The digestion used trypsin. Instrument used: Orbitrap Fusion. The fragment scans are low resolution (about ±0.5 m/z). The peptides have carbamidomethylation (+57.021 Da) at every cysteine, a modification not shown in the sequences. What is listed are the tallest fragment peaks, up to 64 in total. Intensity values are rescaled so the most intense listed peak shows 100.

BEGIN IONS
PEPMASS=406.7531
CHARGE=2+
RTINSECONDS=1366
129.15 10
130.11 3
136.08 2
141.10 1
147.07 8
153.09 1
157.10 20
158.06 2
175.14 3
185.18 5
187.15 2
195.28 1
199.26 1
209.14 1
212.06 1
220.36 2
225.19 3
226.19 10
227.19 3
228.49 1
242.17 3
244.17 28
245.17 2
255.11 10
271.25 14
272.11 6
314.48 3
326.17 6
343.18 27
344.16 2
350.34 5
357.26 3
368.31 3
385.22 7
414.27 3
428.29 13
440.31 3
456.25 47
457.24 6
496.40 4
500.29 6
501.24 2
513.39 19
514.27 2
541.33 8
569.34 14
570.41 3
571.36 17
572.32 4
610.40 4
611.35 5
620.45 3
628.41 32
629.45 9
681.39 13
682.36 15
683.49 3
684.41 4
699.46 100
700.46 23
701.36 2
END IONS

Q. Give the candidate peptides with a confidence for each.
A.
- IADRLPK (confidence 99%)

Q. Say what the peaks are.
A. 129.15: y1-H2O, 147.07: y1, 157.10: a2, 185.18: b2, 226.19: y2-H2O, 244.17: y2, 357.26: y3, 428.29: a4, 456.25: b4, 457.24: b4 isotope, 496.40: y4-NH3, 513.39: y4, 514.27: y4 isotope, 541.33: a5, 569.34: b5, 570.41: b5 isotope, 610.40: y5-H2O, 611.35: y5-NH3, 628.41: y5, 629.45: y5 isotope, 681.39: y6-H2O, 682.36: y6-NH3, 683.49: y6-NH3 isotope, 699.46: y6, 700.46: y6 isotope

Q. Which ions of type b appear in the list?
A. b2, b4 and b5.

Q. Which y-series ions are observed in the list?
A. y1, y2, y3, y4, y5 and y6.

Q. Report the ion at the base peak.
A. m/z 699.46, ion y6, the last 6 residues (ADRLPK), charge 1+.